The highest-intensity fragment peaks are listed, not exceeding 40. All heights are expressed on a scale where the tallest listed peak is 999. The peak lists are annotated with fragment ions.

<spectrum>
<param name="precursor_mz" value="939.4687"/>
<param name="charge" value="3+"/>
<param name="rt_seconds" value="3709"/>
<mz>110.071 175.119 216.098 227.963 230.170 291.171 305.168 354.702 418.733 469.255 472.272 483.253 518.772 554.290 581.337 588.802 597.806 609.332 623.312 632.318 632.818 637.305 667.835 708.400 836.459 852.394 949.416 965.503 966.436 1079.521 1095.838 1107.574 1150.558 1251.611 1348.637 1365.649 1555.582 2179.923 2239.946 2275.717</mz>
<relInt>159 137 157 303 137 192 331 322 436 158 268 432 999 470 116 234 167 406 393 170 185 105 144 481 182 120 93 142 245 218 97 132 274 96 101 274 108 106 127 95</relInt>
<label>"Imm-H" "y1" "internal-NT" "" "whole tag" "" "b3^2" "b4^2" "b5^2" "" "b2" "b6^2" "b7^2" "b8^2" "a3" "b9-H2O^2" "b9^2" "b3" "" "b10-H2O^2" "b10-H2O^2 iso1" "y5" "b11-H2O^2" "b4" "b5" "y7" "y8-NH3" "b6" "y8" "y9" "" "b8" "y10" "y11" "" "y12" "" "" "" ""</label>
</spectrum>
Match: (tmt)-NQHVQEAASSAVNTAINSQFNNSR
Confidence: 99%
PTMs: a TMT 6/10/11-plex tag on the N-terminus
Calculated mass: 2815.3800 Da
Matched intensity: 82%
Neutral mass: 2815.384 Da

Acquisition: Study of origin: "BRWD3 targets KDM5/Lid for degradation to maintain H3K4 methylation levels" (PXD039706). The sample under study is from Drosophila melanogaster. Sample details: material: embryos; time: 18-24 h after egg laying; extract: anti-HA immunoprecipitation; mixed conditions: BRWD3-HA IP and Oregon-R control IP, 3 replicates each. Peptides were produced with trypsin as the protease. Spectra from Orbitrap Fusion, fragmentation method HCD.